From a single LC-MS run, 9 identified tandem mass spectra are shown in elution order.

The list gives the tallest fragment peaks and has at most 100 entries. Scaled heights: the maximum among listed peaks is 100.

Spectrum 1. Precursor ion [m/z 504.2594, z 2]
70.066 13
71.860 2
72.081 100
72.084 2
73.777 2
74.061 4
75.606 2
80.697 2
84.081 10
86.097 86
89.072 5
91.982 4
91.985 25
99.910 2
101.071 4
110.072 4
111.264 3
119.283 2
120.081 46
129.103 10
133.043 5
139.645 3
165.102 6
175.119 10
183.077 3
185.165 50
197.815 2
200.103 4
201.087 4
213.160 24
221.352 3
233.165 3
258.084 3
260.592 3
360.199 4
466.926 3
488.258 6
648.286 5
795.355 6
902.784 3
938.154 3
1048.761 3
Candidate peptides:
1. VLFC[Carbamidomethyl]QGGAR	near certain, 99%
Theoretical neutral mass: 1006.5018 Da | Taxon: Vibrio anguillarum
Annotation: 175.119 y1; 360.199 y4; 488.258 y5; 648.286 y6; 795.355 y7; 213.160 b2; 185.165 a2; 72.081 immonium V; 86.097 immonium L/I; 101.071 immonium Q; 120.081 immonium F; 133.043 immonium C(cam)

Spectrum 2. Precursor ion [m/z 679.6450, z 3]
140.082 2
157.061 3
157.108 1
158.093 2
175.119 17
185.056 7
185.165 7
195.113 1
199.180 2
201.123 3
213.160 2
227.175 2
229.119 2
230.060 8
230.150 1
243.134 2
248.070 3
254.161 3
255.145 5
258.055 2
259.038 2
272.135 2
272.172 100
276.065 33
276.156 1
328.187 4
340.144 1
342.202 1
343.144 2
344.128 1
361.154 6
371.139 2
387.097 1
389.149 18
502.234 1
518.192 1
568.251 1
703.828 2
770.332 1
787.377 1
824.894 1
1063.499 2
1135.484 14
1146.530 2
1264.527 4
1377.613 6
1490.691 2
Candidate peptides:
1. C[Carbamidomethyl]DILEPATMQGYDRDPR	very likely, 90%
Theoretical neutral mass: 2035.9092 Da
Annotation: 175.119 y1; 272.172 y2; 703.828 y12^2; 824.894 y14^2; 276.065 b2; 389.149 b3; 502.234 b4; 157.108 y1-18; 158.093 y1-17; 254.161 y2-18; 255.145 y2-17; 258.055 b2-18; 371.139 b3-18; 248.070 a2; 361.154 a3; 199.180 int IL-28; 201.123 int DI-28; 227.175 int IL; 229.119 int DI; 243.134 int LE; 272.135 int DR; 342.202 int DIL

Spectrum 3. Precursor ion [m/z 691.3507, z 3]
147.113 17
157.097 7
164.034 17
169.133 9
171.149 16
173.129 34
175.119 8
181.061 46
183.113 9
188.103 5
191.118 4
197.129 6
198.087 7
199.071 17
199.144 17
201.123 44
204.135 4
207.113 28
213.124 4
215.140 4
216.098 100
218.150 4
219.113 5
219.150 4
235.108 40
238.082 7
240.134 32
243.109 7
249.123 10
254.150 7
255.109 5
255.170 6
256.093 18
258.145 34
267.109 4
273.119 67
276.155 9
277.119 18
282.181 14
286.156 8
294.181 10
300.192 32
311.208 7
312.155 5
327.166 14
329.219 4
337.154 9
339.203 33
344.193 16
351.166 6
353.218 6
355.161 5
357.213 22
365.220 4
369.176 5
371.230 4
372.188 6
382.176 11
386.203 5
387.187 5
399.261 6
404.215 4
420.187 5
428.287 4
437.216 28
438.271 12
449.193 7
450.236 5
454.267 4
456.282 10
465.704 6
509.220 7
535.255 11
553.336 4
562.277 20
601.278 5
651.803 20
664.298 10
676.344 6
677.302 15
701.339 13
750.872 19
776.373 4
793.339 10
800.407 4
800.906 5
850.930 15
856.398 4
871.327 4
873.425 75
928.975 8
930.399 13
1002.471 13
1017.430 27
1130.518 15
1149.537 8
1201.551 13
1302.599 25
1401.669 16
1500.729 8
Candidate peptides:
1. SQGVTVVVTALSHEEMQEK	near certain, 99%
Theoretical neutral mass: 2071.0256 Da
Annotation: 147.113 y1; 276.155 y2; 404.215 y3; 535.255 y4; 664.298 y5; 793.339 y6; 930.399 y7; 465.704 y7^2; 1017.430 y8; 509.220 y8^2; 1130.518 y9; 1201.551 y10; 601.278 y10^2; 1302.599 y11; 651.803 y11^2; 1401.669 y12; 701.339 y12^2; 1500.729 y13; 750.872 y13^2; 800.407 y14^2; 850.930 y15^2; 928.975 y17^2; 216.098 b2; 273.119 b3; 372.188 b4; 258.145 y2-18; 386.203 y3-18; 387.187 y3-17; 198.087 b2-18; 199.071 b2-17; 255.109 b3-18; 256.093 b3-17; 355.161 b4-17; 188.103 a2; 344.193 a4; 282.181 int VTV-18; 300.192 int VTV; 357.213 int GVTV; 371.230 int VVTA; 399.261 int VTVV; 800.906 y14^2 isotope

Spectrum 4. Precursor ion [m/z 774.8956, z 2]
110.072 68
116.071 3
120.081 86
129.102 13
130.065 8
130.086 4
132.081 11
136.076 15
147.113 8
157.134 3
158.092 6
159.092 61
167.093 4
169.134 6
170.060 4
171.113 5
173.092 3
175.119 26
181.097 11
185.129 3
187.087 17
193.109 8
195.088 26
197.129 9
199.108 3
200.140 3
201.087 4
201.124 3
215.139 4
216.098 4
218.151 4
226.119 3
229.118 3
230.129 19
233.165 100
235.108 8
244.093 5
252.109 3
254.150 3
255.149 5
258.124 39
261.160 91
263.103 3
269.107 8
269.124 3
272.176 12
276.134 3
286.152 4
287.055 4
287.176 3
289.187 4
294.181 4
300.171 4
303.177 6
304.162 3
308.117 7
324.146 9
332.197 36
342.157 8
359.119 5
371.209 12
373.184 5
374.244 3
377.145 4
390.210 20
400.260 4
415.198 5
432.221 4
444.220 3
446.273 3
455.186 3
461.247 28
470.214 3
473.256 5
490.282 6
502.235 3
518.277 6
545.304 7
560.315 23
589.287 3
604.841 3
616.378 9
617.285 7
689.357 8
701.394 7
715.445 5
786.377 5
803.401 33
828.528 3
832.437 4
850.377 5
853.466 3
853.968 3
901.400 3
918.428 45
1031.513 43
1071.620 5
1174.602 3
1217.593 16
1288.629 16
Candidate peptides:
1. FLAWLDNEVASQR	near certain, 99%
Theoretical neutral mass: 1547.7732 Da
Annotation: 175.119 y1; 303.177 y2; 390.210 y3; 461.247 y4; 560.315 y5; 689.357 y6; 803.401 y7; 918.428 y8; 1031.513 y9; 1217.593 y10; 1288.629 y11; 261.160 b2; 332.197 b3; 518.277 b4; 158.092 y1-17; 286.152 y2-17; 373.184 y3-17; 444.220 y4-17; 786.377 y7-17; 901.400 y8-17; 233.165 a2; 490.282 a4; 157.134 int LA-28; 171.113 int VA; 185.129 int LA; 201.124 int LD-28; 216.098 int SQ; 229.118 int LD; 230.129 int AW-28; 244.093 int NE; 258.124 int AW; 272.176 int WL-28; 300.171 int WL; 359.119 int DNE; 371.209 int LAW; 415.198 int WLD; 120.081 immonium F; 159.092 immonium W

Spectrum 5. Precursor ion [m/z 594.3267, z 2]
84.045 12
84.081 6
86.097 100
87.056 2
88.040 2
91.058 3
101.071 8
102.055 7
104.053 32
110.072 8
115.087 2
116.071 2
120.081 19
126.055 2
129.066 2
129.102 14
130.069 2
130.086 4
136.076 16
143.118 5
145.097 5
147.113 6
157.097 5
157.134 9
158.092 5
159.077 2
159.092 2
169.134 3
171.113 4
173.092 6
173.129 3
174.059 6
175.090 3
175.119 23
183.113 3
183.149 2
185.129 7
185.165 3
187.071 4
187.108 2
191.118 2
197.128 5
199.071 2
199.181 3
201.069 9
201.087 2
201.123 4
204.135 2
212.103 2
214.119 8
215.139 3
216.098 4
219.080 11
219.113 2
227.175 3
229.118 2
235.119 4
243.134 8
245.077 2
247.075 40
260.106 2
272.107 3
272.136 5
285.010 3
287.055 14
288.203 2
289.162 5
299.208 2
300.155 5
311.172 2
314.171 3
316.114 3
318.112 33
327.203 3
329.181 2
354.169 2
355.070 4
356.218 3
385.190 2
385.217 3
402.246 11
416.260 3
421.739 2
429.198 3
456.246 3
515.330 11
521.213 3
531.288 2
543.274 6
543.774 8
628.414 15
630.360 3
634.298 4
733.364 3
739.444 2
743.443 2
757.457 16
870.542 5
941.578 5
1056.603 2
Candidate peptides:
1. MDALELLLNR	near certain, 99%
Theoretical neutral mass: 1186.6380 Da
Annotation: 175.119 y1; 289.162 y2; 402.246 y3; 515.330 y4; 628.414 y5; 757.457 y6; 870.542 y7; 941.578 y8; 1056.603 y9; 247.075 b2; 318.112 b3; 158.092 y1-17; 272.136 y2-17; 385.217 y3-17; 739.444 y6-18; 219.080 a2; 157.134 int AL-28; 159.077 int DA-28; 185.129 int AL; 187.071 int DA; 199.181 int LL-28; 215.139 int LE-28; 227.175 int LL; 243.134 int LE; 300.155 int DAL; 314.171 int ALE; 356.218 int LEL; 429.198 int DALE; 84.045 immonium E-18; 86.097 immonium L/I; 87.056 immonium N; 88.040 immonium D; 102.055 immonium E; 104.053 immonium M

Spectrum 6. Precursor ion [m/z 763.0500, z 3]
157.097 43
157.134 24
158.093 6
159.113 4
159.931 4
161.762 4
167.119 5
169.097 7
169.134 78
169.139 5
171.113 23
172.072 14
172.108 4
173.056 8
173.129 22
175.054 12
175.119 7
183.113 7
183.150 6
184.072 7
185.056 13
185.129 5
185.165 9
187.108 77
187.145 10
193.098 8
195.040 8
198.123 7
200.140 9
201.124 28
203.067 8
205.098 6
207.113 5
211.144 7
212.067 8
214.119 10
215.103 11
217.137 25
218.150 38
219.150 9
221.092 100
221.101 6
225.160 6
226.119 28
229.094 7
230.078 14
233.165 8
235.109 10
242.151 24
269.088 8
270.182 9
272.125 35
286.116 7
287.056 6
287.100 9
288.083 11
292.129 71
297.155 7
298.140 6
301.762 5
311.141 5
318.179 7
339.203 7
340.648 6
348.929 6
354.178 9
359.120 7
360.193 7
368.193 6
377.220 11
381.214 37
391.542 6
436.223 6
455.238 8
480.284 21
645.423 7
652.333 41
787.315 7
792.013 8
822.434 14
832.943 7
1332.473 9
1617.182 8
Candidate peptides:
1. YGALFDSLGVDVNNGLGDVYAK	very likely, 90%
Theoretical neutral mass: 2286.1168 Da
Annotation: 218.150 y2; 381.214 y3; 480.284 y4; 652.333 y6; 822.434 y8; 221.092 b2; 292.129 b3; 200.140 y2-18; 201.124 y2-17; 193.098 a2; 242.151 int GAL; 270.182 int LGV; 272.125 int GVD; 286.116 int NNG

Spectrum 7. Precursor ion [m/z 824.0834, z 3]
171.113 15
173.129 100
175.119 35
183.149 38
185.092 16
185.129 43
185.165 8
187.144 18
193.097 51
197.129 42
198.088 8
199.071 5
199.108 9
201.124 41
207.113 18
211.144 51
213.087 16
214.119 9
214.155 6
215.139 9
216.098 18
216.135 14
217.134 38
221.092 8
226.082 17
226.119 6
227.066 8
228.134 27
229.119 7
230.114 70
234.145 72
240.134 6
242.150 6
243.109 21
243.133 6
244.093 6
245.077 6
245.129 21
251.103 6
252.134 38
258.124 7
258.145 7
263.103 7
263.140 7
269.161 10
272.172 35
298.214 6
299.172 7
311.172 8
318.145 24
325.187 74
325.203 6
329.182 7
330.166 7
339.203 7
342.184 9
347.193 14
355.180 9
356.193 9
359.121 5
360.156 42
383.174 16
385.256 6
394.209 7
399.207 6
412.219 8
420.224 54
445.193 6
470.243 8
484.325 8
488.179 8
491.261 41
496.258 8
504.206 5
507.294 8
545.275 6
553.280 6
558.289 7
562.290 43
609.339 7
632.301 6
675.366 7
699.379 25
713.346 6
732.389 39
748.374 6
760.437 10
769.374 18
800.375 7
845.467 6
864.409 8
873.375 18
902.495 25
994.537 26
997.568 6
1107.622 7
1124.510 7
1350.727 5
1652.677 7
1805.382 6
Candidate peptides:
1. TVPLMGAGWC[Carbamidomethyl]PPGMLGIGIGGTAEK	very likely, 90%
Theoretical neutral mass: 2469.2218 Da
Annotation: 347.193 y3; 562.290 y6; 675.366 y7; 732.389 y8; 845.467 y9; 902.495 y10; 699.379 y15^2; 201.124 b2; 258.145 y2-18; 329.182 y3-18; 330.166 y3-17; 997.568 y11-18; 173.129 a2

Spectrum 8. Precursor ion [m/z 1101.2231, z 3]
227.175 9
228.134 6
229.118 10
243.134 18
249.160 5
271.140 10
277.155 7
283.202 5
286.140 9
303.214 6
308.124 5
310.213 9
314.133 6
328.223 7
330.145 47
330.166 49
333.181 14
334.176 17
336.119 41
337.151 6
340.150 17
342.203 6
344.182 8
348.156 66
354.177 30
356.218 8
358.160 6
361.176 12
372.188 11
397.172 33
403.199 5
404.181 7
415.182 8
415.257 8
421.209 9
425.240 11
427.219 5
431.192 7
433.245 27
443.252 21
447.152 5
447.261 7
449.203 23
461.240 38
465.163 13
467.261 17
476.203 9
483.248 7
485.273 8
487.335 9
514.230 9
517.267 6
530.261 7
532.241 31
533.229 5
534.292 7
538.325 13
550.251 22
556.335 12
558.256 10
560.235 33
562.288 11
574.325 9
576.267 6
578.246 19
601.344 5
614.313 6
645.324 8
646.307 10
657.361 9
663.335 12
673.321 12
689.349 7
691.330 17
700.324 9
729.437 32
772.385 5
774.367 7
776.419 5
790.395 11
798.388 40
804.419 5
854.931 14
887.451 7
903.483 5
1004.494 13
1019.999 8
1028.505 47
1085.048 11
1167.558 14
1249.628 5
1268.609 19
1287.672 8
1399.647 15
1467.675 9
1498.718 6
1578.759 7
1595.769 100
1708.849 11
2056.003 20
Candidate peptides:
1. ELDGYLLTLDIPSYLPVMTYC[Carbamidomethyl]DNQALRK	near certain, 99%
Theoretical neutral mass: 3300.6410 Da
Annotation: 303.214 y2; 487.335 y4; 729.437 y6; 1004.494 y8; 1167.558 y9; 1268.609 y10; 1399.647 y11; 700.324 y11^2; 1498.718 y12; 1595.769 y13; 798.388 y13^2; 1708.849 y14; 854.931 y14^2; 2056.003 y17; 1028.505 y17^2; 1085.048 y18^2; 1249.628 y21^2; 243.134 b2; 358.160 b3; 415.182 b4; 578.246 b5; 691.330 b6; 804.419 b7; 1019.999 y17-17^2; 340.150 b3-18; 397.172 b4-18; 560.235 b5-18; 673.321 b6-18; 887.451 b8-18; 330.166 a3; 550.251 a5; 663.335 a6; 776.419 a7; 227.175 int LL; 229.118 int LD; 249.160 int YL-28; 277.155 int YL; 286.140 int LDG; 310.213 int LPV; 328.223 int LLT; 330.145 int PSY-18; 334.176 int GYL; 336.119 int DGY; 342.203 int LDI; 348.156 int PSY; 443.252 int LTLD; 447.261 int GYLL; 449.203 int LDGY; 461.240 int IPSY; 657.361 int PSYLPV

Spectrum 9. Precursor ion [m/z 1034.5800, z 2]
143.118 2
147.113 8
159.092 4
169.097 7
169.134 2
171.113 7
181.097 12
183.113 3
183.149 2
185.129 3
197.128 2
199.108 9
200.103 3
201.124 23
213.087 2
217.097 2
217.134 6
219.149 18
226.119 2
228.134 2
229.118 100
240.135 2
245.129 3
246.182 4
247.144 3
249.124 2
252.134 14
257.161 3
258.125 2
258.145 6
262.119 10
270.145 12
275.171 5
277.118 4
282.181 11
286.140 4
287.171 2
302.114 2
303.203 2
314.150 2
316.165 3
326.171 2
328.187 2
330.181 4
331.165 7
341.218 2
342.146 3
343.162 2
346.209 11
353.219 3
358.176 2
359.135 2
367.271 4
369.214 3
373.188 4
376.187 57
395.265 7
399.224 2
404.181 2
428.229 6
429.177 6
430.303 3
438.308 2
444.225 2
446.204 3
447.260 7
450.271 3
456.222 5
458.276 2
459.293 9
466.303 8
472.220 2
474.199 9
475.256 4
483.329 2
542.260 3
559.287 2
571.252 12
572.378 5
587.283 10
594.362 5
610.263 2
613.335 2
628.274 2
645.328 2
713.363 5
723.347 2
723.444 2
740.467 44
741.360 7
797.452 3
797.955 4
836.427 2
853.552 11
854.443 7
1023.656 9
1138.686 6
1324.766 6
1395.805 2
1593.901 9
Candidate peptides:
1. VEFVPTAWDGIIPALLAQK	near certain, 99%
Theoretical neutral mass: 2067.1405 Da
Annotation: 147.113 y1; 275.171 y2; 346.209 y3; 459.293 y4; 572.378 y5; 740.467 y7; 853.552 y8; 1023.656 y10; 1138.686 y11; 1324.766 y12; 1395.805 y13; 1593.901 y15; 797.452 y15^2; 229.118 b2; 376.187 b3; 475.256 b4; 257.161 y2-18; 258.145 y2-17; 723.444 y7-17; 358.176 b3-18; 201.124 a2; 447.260 a4; 143.118 int GI-28; 169.097 int PA; 169.134 int VP-28; 171.113 int GI; 181.097 int PT-18; 185.129 int AL; 197.128 int VP; 199.108 int PT; 200.103 int AQ; 219.149 int FV-28; 247.144 int FV; 249.124 int EF-28; 252.134 int PTA-18; 258.125 int AW; 270.145 int PTA; 277.118 int EF; 282.181 int IPA; 286.140 int DGI; 302.114 int WD; 359.135 int WDG; 369.214 int VPTA; 395.265 int IIPA; 399.224 int DGII; 456.222 int PTAW; 466.303 int PALLA; 472.220 int WDGI; 474.199 int TAWD; 571.252 int PTAWD; 594.362 int PALLAQ; 628.274 int PTAWDG; 159.092 immonium W; 797.955 y15^2 isotope

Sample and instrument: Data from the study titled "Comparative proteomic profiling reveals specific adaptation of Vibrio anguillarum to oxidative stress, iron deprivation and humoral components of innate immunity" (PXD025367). The biological source of the sample is Vibrio anguillarum. Protease: trypsin. Spectra from Q Exactive, fragmentation method HCD.